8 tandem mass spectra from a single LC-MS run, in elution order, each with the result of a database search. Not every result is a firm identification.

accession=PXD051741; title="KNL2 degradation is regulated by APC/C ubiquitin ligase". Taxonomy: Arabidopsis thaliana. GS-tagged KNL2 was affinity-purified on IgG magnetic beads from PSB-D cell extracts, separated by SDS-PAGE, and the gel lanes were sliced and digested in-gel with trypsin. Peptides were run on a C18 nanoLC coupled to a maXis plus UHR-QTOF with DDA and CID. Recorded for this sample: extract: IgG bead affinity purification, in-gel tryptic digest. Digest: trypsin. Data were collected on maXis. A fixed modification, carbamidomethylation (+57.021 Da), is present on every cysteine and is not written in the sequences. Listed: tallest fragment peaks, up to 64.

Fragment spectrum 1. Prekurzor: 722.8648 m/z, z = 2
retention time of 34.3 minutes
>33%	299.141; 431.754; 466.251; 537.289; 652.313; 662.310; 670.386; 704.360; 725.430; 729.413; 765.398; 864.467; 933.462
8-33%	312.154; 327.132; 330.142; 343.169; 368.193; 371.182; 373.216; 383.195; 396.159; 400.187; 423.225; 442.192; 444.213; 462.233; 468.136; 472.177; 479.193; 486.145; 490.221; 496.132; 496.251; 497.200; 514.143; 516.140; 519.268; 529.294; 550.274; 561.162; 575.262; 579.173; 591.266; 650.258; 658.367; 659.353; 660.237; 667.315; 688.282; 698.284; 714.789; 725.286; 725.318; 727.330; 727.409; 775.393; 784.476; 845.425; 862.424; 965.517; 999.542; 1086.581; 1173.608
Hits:
1. AEASSSEIPSIPTR (confidence 90%)
Peak identities: 373.216 y(3), 670.386 y(6), 999.542 y(9), 1086.581 y(10), 1173.608 y(11)

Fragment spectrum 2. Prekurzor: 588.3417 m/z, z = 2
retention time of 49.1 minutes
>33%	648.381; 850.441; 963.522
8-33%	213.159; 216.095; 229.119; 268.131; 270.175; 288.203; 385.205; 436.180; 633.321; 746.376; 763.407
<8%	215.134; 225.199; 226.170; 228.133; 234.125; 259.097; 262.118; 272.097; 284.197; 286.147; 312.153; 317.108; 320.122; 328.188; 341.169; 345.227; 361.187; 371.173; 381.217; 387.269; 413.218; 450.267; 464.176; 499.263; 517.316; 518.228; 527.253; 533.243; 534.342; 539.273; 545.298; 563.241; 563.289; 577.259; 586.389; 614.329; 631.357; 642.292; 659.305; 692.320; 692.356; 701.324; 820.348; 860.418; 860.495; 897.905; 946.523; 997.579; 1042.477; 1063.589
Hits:
1. LVLSDNFVIR (confidence 99%)
Peak identities: 288.203 y(2), 387.269 y(3), 534.342 y(4), 648.381 y(5), 763.407 y(6), 850.441 y(7), 963.522 y(8), 213.159 b(2), 517.316 y(4)-NH3, 631.357 y(5)-NH3, 746.376 y(6)-NH3, 234.125 int. NF-CO, 262.118 int. NF, 317.108 int. SDN, 361.187 int. NFV, 464.176 int. SDNF

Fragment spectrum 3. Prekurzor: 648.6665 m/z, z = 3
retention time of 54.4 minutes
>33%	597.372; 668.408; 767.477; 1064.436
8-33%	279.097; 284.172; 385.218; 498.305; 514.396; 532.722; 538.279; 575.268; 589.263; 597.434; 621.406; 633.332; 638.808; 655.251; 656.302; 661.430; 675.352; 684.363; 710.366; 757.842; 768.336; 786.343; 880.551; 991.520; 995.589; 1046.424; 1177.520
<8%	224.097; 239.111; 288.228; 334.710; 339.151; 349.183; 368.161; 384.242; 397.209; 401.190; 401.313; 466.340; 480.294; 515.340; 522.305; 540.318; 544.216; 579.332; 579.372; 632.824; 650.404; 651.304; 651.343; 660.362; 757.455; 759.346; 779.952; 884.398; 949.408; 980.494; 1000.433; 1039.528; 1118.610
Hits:
1. ETHM(+15.99)TGIYDLVAVLTHK (confidence 99%)
Peak identities: 284.172 y(2), 385.218 y(3), 498.305 y(4), 597.372 y(5), 668.408 y(6), 334.710 y(6)²⁺, 767.477 y(7), 384.242 y(7)²⁺, 995.589 y(9), 786.343 b(7), 949.408 b(8), 1064.436 b(9), 532.722 b(9)²⁺, 1177.520 b(10), 589.263 b(10)²⁺, 480.294 y(4)-H2O, 650.404 y(6)-H2O, 655.251 b(6)-H2O, 768.336 b(7)-H2O, 1000.433 b(9)-CH4SO, 1046.424 b(9)-H2O, 279.097 int. YD

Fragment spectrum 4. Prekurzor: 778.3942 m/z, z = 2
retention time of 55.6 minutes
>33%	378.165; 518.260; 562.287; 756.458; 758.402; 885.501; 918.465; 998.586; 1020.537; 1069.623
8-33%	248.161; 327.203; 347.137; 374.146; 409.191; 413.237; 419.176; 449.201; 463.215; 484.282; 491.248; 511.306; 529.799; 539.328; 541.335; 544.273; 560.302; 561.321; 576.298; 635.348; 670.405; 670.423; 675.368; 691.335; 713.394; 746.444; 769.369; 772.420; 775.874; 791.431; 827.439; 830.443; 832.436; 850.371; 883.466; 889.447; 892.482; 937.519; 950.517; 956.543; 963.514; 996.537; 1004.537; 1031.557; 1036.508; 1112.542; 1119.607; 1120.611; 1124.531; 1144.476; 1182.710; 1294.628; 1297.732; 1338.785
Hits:
1. MASFVGAM(+15.99)AISDLVK (confidence 90%)
Peak identities: 561.321 y(5), 892.482 y(8), 963.514 y(9), 1020.537 y(10), 1119.607 y(11), 560.302 y(11)²⁺, 956.543 y(10)-CH4SO, 419.176 b(4)-H2O, 1120.611 y(11) isotope

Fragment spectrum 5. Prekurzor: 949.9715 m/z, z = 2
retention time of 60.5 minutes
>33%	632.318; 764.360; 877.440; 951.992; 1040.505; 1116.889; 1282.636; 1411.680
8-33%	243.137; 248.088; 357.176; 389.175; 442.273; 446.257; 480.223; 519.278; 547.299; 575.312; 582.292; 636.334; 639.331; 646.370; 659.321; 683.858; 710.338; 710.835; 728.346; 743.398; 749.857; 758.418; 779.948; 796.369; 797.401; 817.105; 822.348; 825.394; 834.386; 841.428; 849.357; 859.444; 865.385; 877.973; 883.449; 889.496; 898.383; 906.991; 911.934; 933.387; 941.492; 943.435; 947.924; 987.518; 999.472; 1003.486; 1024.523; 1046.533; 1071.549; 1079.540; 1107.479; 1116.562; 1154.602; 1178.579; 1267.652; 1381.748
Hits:
1. SLSSLEELYLMNDGISK (confidence 90%)
Peak identities: 519.278 y(5), 764.360 y(7), 877.440 y(8), 1040.505 y(9), 1282.636 y(11), 1411.680 y(12), 859.444 b(8), 797.401 y(14)-H2O²⁺, 357.176 b(4)-H2O, 728.346 b(7)-H2O, 841.428 b(8)-H2O

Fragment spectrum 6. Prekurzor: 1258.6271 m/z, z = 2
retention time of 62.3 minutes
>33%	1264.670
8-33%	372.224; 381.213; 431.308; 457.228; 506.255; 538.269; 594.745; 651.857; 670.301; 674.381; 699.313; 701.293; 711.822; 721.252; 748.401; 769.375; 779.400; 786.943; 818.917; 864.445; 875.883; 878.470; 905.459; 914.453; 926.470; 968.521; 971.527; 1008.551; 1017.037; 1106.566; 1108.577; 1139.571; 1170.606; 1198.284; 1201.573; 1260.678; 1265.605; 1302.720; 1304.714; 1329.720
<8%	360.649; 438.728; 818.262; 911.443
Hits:
1. ELDVDEPLNLNEGTVVLQYEAR (confidence 90%)
Peak identities: 538.269 y(4), 779.400 y(6), 878.470 y(7), 1264.670 y(11), 457.228 b(4), 701.293 b(6), 911.443 b(8)

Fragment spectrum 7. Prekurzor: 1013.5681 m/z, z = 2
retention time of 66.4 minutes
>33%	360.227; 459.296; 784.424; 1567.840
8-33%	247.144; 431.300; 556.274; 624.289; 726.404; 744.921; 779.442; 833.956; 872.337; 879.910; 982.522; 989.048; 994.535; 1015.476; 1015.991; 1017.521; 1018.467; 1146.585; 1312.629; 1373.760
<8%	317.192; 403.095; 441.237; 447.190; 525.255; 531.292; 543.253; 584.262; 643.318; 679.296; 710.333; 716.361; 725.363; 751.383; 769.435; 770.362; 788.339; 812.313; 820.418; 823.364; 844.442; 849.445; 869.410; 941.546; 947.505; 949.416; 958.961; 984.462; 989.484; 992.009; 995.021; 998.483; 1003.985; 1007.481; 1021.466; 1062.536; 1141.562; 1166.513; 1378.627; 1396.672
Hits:
1. FVLVPGTQVQIDQLLAER (confidence 90%)
Peak identities: 1567.840 y(14), 784.424 y(14)²⁺, 833.956 y(15)²⁺, 247.144 b(2), 360.227 b(3), 459.296 b(4), 941.546 b(9), 431.300 a(4)

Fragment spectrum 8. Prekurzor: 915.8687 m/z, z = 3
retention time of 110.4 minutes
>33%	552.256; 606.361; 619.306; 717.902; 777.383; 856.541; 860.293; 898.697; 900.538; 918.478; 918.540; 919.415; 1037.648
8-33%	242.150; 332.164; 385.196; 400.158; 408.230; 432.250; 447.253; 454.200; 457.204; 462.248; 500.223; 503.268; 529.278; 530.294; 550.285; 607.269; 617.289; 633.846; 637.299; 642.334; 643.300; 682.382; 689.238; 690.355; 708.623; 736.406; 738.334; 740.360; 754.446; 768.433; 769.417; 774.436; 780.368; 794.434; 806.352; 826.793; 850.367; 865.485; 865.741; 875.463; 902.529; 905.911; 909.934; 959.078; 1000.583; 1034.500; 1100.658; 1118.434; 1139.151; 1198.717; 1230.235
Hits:
1. AEQQPNLTIGVLVAIVVVFFSLFLK (confidence 60%)
Peak identities: 754.446 y(6), 1000.583 y(8), 1198.717 y(10), 457.204 b(4)